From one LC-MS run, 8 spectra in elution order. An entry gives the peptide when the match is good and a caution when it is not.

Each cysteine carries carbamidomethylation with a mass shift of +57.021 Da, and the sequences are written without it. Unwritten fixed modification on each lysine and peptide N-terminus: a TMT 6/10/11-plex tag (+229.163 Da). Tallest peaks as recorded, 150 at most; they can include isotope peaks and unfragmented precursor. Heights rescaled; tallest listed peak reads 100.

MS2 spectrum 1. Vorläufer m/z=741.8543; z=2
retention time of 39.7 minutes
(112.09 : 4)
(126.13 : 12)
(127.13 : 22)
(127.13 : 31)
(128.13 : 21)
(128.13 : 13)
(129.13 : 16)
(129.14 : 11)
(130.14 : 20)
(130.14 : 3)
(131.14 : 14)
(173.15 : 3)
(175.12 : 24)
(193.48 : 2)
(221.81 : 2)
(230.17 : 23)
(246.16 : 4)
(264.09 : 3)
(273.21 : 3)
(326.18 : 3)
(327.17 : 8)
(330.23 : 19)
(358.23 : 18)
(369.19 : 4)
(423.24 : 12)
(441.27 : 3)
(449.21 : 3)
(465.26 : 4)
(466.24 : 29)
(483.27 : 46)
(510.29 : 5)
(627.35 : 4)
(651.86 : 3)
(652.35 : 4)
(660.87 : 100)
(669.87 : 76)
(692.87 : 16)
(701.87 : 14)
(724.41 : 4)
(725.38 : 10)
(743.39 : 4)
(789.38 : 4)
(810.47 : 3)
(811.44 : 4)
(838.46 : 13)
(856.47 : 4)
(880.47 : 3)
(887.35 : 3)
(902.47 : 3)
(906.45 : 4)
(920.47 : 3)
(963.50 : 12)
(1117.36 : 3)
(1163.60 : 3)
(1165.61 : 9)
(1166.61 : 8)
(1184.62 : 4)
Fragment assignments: y4+ at 483.27; tag reporter at 127.13; y4-NH3+ at 466.24; y1+ at 175.12; whole tag at 230.17; tag reporter at 127.13; tag reporter at 128.13; tag reporter at 130.14; a1+ at 330.23; b1+ at 358.23; precursor-H3PO4++ at 692.87; tag reporter at 129.13; tag reporter at 131.14; tag reporter at 128.13; tag reporter at 126.13; tag reporter at 129.14; R-NH3 immonium at 112.09; y8+ at 811.44; y3-NH3+ at 369.19; y7+ at 724.41; b6-H3PO4+ at 789.38; y4-H2O+ at 465.26; tag reporter at 130.14; y9-H3PO4+ at 880.47; b7-H3PO4+ at 902.47; b6+ at 887.35; b2-CH4SO+ at 441.27
Sequences that fit: {"QM(ox)S(ph)SGAIPPNR": "95%"}
PTMs: oxidation on M2 and phosphorylation on S3
Theoretical neutral mass: 1481.6901 Da
Matched intensity: 53%
Bonds covered: 6 of 10
From protein: Potassium/sodium hyperpolarization-activated cyclic nucleotide-gated channel 1 (Hcn1, O88704)
Location: 865-875
Precursor neutral mass: 1481.694 Da
Order not fixed by the main ion series: M2-S3, G5-A6, P8-N10

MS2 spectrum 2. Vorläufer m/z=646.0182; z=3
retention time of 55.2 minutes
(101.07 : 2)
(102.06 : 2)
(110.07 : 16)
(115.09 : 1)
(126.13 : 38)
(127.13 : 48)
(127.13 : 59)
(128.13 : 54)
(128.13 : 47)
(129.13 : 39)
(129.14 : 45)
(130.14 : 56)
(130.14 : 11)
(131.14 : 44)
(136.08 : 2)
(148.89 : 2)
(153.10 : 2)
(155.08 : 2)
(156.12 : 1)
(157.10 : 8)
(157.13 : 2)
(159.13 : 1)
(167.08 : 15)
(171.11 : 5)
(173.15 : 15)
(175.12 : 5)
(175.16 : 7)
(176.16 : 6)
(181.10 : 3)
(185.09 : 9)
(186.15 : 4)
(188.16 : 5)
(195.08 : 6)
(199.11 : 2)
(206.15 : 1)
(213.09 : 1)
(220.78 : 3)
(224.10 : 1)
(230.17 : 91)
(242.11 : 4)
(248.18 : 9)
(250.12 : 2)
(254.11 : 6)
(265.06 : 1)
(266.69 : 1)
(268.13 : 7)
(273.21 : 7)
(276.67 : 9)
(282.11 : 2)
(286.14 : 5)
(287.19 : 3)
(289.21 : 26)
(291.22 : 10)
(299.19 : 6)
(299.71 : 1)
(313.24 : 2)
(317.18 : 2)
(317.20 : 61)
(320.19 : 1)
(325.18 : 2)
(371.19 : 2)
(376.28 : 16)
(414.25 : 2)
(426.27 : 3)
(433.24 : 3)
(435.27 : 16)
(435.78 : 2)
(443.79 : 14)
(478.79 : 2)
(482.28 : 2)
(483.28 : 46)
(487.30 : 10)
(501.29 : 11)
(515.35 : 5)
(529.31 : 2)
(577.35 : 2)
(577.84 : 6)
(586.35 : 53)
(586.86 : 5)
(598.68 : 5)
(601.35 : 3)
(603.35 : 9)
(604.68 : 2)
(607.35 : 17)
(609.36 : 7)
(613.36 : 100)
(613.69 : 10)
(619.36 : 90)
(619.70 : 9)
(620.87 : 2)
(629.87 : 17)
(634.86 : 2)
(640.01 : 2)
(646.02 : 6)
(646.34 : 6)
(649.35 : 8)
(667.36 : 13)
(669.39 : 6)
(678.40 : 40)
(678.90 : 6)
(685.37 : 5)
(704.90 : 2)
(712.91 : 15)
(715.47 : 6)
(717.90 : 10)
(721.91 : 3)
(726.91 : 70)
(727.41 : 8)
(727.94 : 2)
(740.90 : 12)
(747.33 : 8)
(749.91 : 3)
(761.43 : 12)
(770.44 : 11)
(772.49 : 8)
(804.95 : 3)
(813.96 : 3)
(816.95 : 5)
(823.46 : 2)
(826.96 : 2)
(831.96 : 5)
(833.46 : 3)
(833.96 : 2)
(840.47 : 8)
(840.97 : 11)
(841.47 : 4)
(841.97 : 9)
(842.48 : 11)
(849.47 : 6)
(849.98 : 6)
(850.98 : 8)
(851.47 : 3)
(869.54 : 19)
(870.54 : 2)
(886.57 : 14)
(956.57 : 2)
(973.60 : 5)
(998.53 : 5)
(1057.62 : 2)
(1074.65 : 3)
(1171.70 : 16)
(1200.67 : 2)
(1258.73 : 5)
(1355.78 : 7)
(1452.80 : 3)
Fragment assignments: precursor-H3PO4+++ at 613.36; whole tag at 230.17; b1+ at 317.20; tag reporter at 127.13; tag reporter at 130.14; tag reporter at 128.13; y9++ at 586.35; tag reporter at 127.13; tag reporter at 128.13; b3-H3PO4+ at 483.28; tag reporter at 129.14; tag reporter at 131.14; y11++ at 678.40; tag reporter at 129.13; tag reporter at 126.13; a1+ at 289.21; y6-NH3+ at 869.54; y10++ at 629.87; y6-NH3++ at 435.27; y9+ at 1171.70; y1+ at 376.28; int. PS-H2O at 167.08; y12-H3PO4++ at 712.91; y6+ at 886.57; y6++ at 443.79; b5-H3PO4+ at 667.36; y13-H3PO4++ at 761.43; tag reporter at 130.14; y7++ at 487.30; precursor-H3PO4+++ M+1 at 613.69; int. PS at 185.09; y5-NH3+ at 772.49; int. PS-CO at 157.10; b5-H2O+ at 747.33; int. SPT-H2O at 268.13; y11+ at 1355.78; y11-H2O++ at 669.39; precursor+++ at 646.02; y11++ M+1 at 678.90; y4-NH3+ at 715.47; y9-NH3++ at 577.84; int. PT-CO at 171.11; y10+ at 1258.73; y2-NH3+ at 515.35; y9++ M+1 at 586.86; y7+ at 973.60; int. SPT at 286.14; int. SPG at 242.11; int. PT-H2O at 181.10; y8+ at 1074.65; y9-H2O++ at 577.35; int. PT at 199.11; y8-NH3+ at 1057.62; y7-NH3+ at 956.57; y10-H2O++ at 620.87; int. PG at 155.08; y8-NH3++ at 529.31; precursor-H2O+++ at 640.01; y7-NH3++ at 478.79; y6-NH3+ M+1 at 870.54; b2+ at 414.25; y6-NH3++ M+1 at 435.78; int. PS(ph) at 265.06; y2++ at 266.69; int. SPG-H2O at 224.10
Sequences that fit: {"SPS(ph)PSPTSPGSLRK": "90%", "SPSPS(ph)PTSPGSLRK": "5%"}
The fragments leave the site open.
PTMs: phosphorylation on S3
Theoretical neutral mass: 1935.0232 Da
Matched intensity: 68%
Bonds covered: 10 of 13
From protein: Serine/threonine-protein kinase DCLK1 (Dclk1, Q9JLM8)
Location: 330-343
Precursor neutral mass: 1935.033 Da
Order not fixed by the main ion series: P9-L12

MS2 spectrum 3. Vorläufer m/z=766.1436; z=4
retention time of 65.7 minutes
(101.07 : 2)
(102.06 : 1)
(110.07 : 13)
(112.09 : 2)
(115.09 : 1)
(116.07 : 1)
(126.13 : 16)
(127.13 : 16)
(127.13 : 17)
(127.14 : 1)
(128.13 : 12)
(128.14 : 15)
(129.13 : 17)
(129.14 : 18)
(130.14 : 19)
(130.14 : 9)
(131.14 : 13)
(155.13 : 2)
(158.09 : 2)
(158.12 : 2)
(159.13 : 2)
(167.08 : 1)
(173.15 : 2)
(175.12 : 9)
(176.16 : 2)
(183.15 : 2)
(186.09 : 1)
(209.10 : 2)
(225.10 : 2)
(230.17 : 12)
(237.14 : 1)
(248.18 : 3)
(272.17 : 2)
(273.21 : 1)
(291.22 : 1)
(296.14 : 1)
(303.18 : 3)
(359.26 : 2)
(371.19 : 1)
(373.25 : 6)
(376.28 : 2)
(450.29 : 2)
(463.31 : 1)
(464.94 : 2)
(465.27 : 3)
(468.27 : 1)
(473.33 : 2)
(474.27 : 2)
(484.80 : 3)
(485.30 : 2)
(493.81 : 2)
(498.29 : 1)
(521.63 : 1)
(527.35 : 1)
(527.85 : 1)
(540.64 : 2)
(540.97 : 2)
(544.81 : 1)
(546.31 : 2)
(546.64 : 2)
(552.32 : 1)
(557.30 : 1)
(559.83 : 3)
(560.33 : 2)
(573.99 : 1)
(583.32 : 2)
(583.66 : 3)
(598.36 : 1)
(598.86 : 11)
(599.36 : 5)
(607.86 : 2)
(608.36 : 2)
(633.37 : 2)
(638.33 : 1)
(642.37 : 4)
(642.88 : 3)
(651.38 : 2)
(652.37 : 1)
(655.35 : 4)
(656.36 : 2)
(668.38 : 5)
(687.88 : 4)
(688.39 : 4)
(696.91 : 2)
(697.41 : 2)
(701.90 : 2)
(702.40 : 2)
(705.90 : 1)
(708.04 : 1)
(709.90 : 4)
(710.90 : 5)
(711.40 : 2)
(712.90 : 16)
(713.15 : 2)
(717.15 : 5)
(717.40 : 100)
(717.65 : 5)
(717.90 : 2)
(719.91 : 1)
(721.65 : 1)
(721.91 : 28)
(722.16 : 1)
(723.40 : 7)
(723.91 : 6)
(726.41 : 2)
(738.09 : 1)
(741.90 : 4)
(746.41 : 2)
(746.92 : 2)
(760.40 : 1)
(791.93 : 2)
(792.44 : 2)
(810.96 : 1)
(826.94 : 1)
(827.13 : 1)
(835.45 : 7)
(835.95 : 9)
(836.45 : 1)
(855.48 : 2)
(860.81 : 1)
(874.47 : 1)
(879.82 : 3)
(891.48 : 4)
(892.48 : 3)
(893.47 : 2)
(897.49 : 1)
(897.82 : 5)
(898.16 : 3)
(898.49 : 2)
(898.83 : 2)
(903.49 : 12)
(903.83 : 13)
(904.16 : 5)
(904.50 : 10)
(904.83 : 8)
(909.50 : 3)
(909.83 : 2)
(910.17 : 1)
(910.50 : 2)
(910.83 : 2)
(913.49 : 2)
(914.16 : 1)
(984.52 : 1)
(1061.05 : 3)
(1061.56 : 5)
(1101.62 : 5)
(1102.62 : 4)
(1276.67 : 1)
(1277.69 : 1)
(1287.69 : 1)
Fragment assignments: tag reporter at 130.14; tag reporter at 129.14; tag reporter at 129.13; tag reporter at 127.13; tag reporter at 126.13; tag reporter at 127.13; tag reporter at 128.14; tag reporter at 131.14; H immonium at 110.07; whole tag at 230.17; tag reporter at 128.13; b8-H3PO4++ at 598.86; tag reporter at 130.14; y16-H3PO4++ M+1 at 835.95; y1+ at 175.12; y14-H3PO4++ at 723.40; y16-H3PO4++ at 835.45; y14-H3PO4++ M+1 at 723.91; b3++ at 373.25; b8-H3PO4++ M+1 at 599.36; b10-H3PO4++ at 710.90; y6-H3PO4+ at 655.35; y13-H3PO4++ at 687.88; y13-H3PO4++ M+1 at 688.39; b9-H3PO4++ at 642.37; b6-H3PO4++ at 484.80; y2+ at 303.18; b9-H3PO4++ M+1 at 642.88; y10-H3PO4++ at 559.83; b10-H3PO4++ M+1 at 711.40; R-NH3 immonium at 112.09; y15-H3PO4++ M+1 at 792.44; Q immonium at 101.07; b11-H3PO4++ at 746.41; y1-NH3+ at 158.09; b6-H3PO4++ M+1 at 485.30; b5++ at 450.29; y15-H3PO4++ at 791.93; y10-H3PO4++ M+1 at 560.33; y6-H3PO4+ M+1 at 656.36; y12-H3PO4++ at 652.37; int. SHA at 296.14; y19+++ at 721.65; b14-H3PO4++ at 874.47; b8-H2O+ M+1 at 1277.69; b8-H2O+ at 1276.67; y16-H3PO4++ M+2 at 836.45; tag reporter at 127.14; b21-H2O++ at 1287.69
Sequences that fit: {"GTKPGS(ph)LDSHAAGQPLPRPSVS(ph)QR": "45%", "GTKPGS(ph)LDSHAAGQPLPRPS(ph)VSQR": "40%"}
The fragments leave the site open.
Precursor neutral mass: 3060.545 Da

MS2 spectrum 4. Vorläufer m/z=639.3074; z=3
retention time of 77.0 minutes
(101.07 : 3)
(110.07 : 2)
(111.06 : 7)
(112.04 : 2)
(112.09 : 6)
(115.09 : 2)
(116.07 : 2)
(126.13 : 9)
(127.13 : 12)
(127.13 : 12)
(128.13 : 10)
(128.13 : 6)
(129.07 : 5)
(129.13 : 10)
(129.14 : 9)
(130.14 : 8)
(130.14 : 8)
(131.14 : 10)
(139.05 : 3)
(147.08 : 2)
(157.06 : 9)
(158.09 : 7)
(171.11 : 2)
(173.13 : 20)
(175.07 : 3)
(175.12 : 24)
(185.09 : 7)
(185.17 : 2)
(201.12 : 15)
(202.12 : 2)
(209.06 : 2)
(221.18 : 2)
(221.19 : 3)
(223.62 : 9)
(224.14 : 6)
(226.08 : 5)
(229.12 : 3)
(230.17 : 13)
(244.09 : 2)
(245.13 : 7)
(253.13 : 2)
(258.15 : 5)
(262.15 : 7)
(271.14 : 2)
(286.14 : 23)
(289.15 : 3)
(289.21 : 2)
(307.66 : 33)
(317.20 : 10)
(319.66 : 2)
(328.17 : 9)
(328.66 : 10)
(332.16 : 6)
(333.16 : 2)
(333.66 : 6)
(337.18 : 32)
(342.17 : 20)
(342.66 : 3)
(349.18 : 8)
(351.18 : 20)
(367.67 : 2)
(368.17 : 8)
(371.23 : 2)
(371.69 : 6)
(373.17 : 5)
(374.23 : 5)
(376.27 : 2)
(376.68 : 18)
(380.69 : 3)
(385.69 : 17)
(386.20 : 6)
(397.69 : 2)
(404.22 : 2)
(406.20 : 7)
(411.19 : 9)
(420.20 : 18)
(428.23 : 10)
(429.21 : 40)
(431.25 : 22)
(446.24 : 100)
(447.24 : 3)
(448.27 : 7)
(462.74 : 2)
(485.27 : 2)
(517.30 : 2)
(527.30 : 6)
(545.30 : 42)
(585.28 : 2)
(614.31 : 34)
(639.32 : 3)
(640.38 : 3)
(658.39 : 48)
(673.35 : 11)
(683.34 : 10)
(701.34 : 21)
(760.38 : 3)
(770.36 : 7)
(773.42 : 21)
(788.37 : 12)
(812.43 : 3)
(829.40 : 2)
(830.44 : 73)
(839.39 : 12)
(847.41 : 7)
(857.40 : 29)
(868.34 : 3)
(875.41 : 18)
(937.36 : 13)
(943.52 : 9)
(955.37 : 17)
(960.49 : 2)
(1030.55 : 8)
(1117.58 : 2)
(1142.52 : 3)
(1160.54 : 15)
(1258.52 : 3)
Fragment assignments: y4+ at 446.24; y8+ at 830.44; y6+ at 658.39; y5+ at 545.30; y4-NH3+ at 429.21; b5-H3PO4+ at 614.31; y1+ at 175.12; int. LGD at 286.14; b3+ at 431.25; y7+ at 773.42; b6-H3PO4+ at 701.34; int. SL-CO at 173.13; b8-H3PO4+ at 875.41; b8-H2O+ at 955.37; b11-H3PO4+ at 1160.54; int. SL at 201.12; whole tag at 230.17; tag reporter at 127.13; tag reporter at 127.13; b7-H3PO4+ at 788.37; b1+ at 317.20; tag reporter at 131.14; tag reporter at 128.13; tag reporter at 129.13; y4-H2O+ at 428.23; int. SS-H2O at 157.06; y9+ at 943.52; tag reporter at 129.14; y4++ at 223.62; tag reporter at 126.13; y3+ at 349.18; tag reporter at 130.14; tag reporter at 130.14; y10+ at 1030.55; y1-NH3+ at 158.09; y2-NH3+ at 245.13; int. PS at 185.09; y2+ at 262.15; y3-NH3+ at 332.16; R-NH3 immonium at 112.09; y5-H2O+ at 527.30; tag reporter at 128.13; int. SLGD at 373.17; int. SLG at 258.15; b2+ at 374.23; y8-H2O+ at 812.43; int. SS at 175.07; int. DI at 229.12; b11+ at 1258.52; y4+ M+1 at 447.24; b7-H2O+ at 868.34; a1+ at 289.21; int. SS-CO at 147.08; y3-NH3+ M+1 at 333.16; int. LG at 171.11
Sequences that fit: {"SGGNS(ph)SSSLGDIVPSSR": "95%"}
PTMs: phosphorylation on S5
Theoretical neutral mass: 1914.8887 Da
Matched intensity: 66%
Bonds covered: 13 of 16
From protein: Voltage-dependent L-type calcium channel subunit beta-2 (Cacnb2, Q8CC27)
Location: 196-212
Precursor neutral mass: 1914.900 Da
Order not fixed by the main ion series: N4-S7

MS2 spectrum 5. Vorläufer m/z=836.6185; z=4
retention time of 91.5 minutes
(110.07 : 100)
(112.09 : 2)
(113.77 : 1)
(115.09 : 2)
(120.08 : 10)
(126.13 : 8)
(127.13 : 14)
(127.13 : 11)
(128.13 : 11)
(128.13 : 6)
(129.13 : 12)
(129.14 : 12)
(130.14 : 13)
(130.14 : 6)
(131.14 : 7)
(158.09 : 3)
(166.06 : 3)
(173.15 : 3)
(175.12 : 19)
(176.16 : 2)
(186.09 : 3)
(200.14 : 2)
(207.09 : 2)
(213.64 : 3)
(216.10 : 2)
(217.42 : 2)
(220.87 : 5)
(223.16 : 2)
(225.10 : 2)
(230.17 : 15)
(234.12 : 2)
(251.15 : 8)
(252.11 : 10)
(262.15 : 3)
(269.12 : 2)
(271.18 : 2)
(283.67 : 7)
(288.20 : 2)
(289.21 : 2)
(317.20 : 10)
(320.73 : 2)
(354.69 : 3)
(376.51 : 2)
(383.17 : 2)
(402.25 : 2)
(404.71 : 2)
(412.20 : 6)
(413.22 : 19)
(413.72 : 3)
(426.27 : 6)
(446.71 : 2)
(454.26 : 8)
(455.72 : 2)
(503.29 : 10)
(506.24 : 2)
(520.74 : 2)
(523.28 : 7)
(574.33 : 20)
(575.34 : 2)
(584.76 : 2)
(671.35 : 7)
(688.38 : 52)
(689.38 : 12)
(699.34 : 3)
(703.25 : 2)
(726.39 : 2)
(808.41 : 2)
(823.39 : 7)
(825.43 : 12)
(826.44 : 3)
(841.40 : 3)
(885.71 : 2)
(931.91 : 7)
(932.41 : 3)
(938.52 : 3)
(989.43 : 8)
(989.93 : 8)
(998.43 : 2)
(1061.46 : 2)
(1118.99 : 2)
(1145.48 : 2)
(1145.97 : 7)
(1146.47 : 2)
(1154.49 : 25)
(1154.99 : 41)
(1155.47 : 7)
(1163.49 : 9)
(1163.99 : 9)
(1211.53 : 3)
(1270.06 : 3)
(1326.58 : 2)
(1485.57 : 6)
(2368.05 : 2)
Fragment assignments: H immonium at 110.07; y6+ at 688.38; b19-H3PO4++ M+1 at 1154.99; b19-H3PO4++ at 1154.49; y5+ at 574.33; y1+ at 175.12; y7++ at 413.22; whole tag at 230.17; tag reporter at 127.13; tag reporter at 130.14; y7+ at 825.43; tag reporter at 129.13; tag reporter at 129.14; y6+ M+1 at 689.38; tag reporter at 127.13; tag reporter at 128.13; b1+ at 317.20; F immonium at 120.08; y4+ at 503.29; int. HN at 252.11; tag reporter at 126.13; b2+ at 454.26; int. LH at 251.15; b15-H3PO4++ M+1 at 989.93; b15-H3PO4++ at 989.43; y6-NH3+ at 671.35; b3-H3PO4+ at 523.28; tag reporter at 131.14; b14-H3PO4++ at 931.91; b6-H3PO4+ at 823.39; tag reporter at 130.14; tag reporter at 128.13; b6-H3PO4++ at 412.20; a2+ at 426.27; b5-H3PO4++ at 354.69; y1-NH3+ at 158.09; y8+ at 938.52; int. AN at 186.09; y7+ M+1 at 826.44; b3-H3PO4++ at 262.15; y7++ M+1 at 413.72; b14-H3PO4++ M+1 at 932.41; R-NH3 immonium at 112.09; b17-H3PO4++ at 1061.46; b9-H3PO4++ at 584.76; int. LH-CO at 223.16; int. TN at 216.10; y7-NH3++ at 404.71; y3+ at 402.25; y5+ M+1 at 575.34; y2+ at 288.20; y23++ at 1326.58; y7-NH3+ at 808.41; b7-H3PO4++ at 455.72; y2-NH3+ at 271.18
Sequences that fit: {"SHS(ph)ANDSEEFFREDDSGADLHNATNLR": "95%"}
PTMs: phosphorylation on S3
Theoretical neutral mass: 3342.4378 Da
Matched intensity: 83%
Bonds covered: 11 of 26
Precursor neutral mass: 3342.445 Da
Order not fixed by the main ion series: S3-A4, N5-D19

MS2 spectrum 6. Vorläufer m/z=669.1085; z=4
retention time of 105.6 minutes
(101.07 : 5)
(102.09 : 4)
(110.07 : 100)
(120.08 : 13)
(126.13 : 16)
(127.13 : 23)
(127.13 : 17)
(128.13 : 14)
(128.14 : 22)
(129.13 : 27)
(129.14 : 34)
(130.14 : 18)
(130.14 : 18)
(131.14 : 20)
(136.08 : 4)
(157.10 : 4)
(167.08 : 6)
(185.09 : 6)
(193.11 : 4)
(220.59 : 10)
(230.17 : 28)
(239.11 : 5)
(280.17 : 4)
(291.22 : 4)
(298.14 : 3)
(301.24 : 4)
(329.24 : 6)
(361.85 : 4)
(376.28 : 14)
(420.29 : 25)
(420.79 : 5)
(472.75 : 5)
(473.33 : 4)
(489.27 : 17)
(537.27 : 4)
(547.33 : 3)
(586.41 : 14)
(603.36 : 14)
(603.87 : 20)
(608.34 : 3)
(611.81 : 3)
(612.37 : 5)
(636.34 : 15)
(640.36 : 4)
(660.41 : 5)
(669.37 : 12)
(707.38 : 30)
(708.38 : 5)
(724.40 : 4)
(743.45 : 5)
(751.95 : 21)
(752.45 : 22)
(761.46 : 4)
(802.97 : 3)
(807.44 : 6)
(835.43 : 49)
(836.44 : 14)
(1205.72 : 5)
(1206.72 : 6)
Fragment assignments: H immonium at 110.07; b5+ at 835.43; tag reporter at 129.14; b4+ at 707.38; whole tag at 230.17; tag reporter at 129.13; y5++ at 420.29; tag reporter at 127.13; y12-H3PO4++ M+1 at 752.45; tag reporter at 128.14; y12-H3PO4++ at 751.95; y9-H3PO4++ M+1 at 603.87; tag reporter at 131.14; tag reporter at 130.14; tag reporter at 130.14; b2+ at 489.27; tag reporter at 127.13; tag reporter at 126.13; b3+ at 636.34; y1+ at 376.28; tag reporter at 128.13; y9-H3PO4++ at 603.36; y3+ at 586.41; b5+ M+1 at 836.44; F immonium at 120.08; int. PS at 185.09; int. PS-H2O at 167.08; a5+ at 807.44; y9-H3PO4+ M+1 at 1206.72; b1+ at 329.24; Q immonium at 101.07; int. HT at 239.11; b4+ M+1 at 708.38; y5++ M+1 at 420.79; y9-H3PO4+ at 1205.72; int. PS-CO at 157.10; a1+ at 301.24; b7++ at 537.27; a3+ at 608.34; int. PAE at 298.14
Sequences that fit: {"VCFAQHTPSLPAES(ph)PRPLK": "95%"}
PTMs: phosphorylation on S14
Theoretical neutral mass: 2672.3915 Da
Matched intensity: 88%
Bonds covered: 9 of 18
From protein: H(+)/Cl(-) exchange transporter 3 (Clcn3, P51791)
Location: 732-750
Precursor neutral mass: 2672.405 Da
Order not fixed by the main ion series: H6-T7, P8-S14, P15-R16, P17-L18

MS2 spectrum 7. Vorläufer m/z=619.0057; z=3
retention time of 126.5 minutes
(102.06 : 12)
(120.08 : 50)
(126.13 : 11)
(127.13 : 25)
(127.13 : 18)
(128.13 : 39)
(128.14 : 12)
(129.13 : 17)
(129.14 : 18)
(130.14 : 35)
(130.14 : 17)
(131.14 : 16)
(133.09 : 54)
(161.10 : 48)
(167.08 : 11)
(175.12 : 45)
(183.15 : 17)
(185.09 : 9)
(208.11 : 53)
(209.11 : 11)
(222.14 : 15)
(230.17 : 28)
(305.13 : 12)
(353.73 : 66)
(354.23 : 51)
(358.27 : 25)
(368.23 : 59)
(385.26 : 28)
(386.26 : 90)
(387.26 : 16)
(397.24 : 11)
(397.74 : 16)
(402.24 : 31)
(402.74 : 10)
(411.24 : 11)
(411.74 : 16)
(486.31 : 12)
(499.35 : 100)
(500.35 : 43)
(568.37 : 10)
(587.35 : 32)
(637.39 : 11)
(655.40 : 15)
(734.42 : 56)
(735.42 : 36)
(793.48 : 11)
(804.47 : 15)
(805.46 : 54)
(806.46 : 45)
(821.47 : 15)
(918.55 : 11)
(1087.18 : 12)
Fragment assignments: b3+ at 499.35; b2+ at 386.26; y3-NH3+ at 368.23; y6+ at 734.42; y7+ at 805.46; F immonium at 120.08; y1+ at 175.12; y7+ M+1 at 806.46; b3+ M+1 at 500.35; tag reporter at 128.13; y6+ M+1 at 735.42; tag reporter at 130.14; y5+ at 587.35; y3+ at 385.26; whole tag at 230.17; tag reporter at 127.13; a2+ at 358.27; tag reporter at 127.13; tag reporter at 129.14; tag reporter at 129.13; tag reporter at 130.14; b2+ M+1 at 387.26; tag reporter at 131.14; b5-H3PO4+ at 655.40; y4+ at 486.31; tag reporter at 128.14; tag reporter at 126.13; int. PS-H2O at 167.08; b4-H2O+ at 568.37; int. PS at 185.09
Sequences that fit: {"GVLSS(ph)PSLAFTTPIR": "70%", "GVLS(ph)SPSLAFTTPIR": "25%"}
The fragments leave the site open.
From protein: Nucleoporin NUP35 (Nup35, Q8R4R6)
Location: 254-268
Precursor neutral mass: 1853.995 Da

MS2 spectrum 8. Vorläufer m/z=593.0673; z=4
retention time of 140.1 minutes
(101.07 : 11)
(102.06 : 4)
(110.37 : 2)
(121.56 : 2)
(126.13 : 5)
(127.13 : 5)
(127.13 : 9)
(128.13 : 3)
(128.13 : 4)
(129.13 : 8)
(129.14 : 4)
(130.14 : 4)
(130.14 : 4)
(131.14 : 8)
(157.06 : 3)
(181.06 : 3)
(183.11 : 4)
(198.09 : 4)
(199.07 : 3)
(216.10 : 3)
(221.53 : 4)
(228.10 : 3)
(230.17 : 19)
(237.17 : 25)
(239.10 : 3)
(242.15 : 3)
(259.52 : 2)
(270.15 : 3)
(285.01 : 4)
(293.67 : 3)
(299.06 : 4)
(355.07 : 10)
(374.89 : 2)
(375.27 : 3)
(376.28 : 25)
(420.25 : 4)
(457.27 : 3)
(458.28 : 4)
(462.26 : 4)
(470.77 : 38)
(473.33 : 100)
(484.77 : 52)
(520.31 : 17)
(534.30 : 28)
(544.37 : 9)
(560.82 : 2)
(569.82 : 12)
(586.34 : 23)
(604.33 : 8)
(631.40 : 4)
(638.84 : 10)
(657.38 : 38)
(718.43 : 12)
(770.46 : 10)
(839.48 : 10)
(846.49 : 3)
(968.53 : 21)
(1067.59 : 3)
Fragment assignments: y2+ at 473.33; b4+ at 657.38; y2++ at 237.17; y1+ at 376.28; b3+ at 586.34; b7-H3PO4+ at 968.53; whole tag at 230.17; y5+ at 718.43; Q immonium at 101.07; b6-H3PO4+ at 839.48; b5+ at 770.46; tag reporter at 127.13; y3+ at 544.37; tag reporter at 131.14; tag reporter at 129.13; tag reporter at 126.13; tag reporter at 127.13; b2+ at 458.28; tag reporter at 130.14; tag reporter at 129.14; int. QS-H2O at 198.09; E immonium at 102.06; y4+ at 631.40; tag reporter at 128.13; tag reporter at 130.14; tag reporter at 128.13; b8-H3PO4+ at 1067.59; y6+ at 846.49; int. LQ at 242.15; int. QS at 216.10
Sequences that fit: {"VEQALS(ph)EVASSLQSSAPK": "99%"}
PTMs: phosphorylation on S6
Theoretical neutral mass: 2368.2293 Da
Matched intensity: 62%
Bonds covered: 10 of 17
From protein: Tetratricopeptide repeat protein 7B (Ttc7b, E9Q6P5)
Location: 668-685
Precursor neutral mass: 2368.240 Da
Order not fixed by the main ion series: V1-E2, S6-L12

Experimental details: Biological source: Mus musculus. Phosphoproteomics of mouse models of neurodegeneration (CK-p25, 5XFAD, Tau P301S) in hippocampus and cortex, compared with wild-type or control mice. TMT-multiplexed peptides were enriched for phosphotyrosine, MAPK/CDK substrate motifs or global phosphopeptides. The sample: method: TMT labelled, phosphopeptide enrichment, LC-MS/MS. Proteolysis: trypsin. Fragmentation by HCD.